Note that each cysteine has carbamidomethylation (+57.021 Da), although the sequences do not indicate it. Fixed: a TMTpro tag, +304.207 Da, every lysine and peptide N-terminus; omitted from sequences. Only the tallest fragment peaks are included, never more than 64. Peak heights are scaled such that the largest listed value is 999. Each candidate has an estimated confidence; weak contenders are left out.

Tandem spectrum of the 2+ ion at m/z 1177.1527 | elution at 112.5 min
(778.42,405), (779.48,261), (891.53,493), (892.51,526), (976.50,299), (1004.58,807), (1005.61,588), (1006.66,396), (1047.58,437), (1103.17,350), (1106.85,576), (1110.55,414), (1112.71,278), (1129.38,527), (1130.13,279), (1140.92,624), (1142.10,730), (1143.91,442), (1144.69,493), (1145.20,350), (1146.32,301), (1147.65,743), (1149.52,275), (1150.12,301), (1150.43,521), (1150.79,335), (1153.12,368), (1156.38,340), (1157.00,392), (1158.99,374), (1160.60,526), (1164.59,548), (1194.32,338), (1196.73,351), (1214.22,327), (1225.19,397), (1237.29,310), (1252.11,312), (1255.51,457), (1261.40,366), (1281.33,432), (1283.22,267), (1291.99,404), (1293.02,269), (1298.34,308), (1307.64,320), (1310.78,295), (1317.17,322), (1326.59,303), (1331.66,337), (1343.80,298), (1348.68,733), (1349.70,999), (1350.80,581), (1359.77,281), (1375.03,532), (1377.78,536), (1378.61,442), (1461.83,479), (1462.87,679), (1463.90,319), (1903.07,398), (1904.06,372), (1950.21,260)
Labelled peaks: 1348.68 y10; 1461.83 y11; 1950.21 y15; 892.51 b5; 1307.64 b10; 1903.07 b15; 1904.06 b15 M+1
Interpretation: VN[+0.9840]EMIIGGGMAYTFLK, 0.20 / VNEMIIGGGMAYTFLK picked at isotope +1, 0.15
Either deamidation, or the instrument picked a heavier isotope.

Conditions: This sample is of Macaca mulatta origin. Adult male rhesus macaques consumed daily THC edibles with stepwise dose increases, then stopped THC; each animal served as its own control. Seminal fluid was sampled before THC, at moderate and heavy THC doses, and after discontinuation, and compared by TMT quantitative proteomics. Experimental condition: run type: fraction series; material: seminal fluid; mixed conditions: pre-THC, moderate THC, heavy THC and post-discontinuation samples plus pooled reference. Enzyme: trypsin. Which instrument? Orbitrap Fusion. The fragment scans are low resolution (about ±0.5 m/z).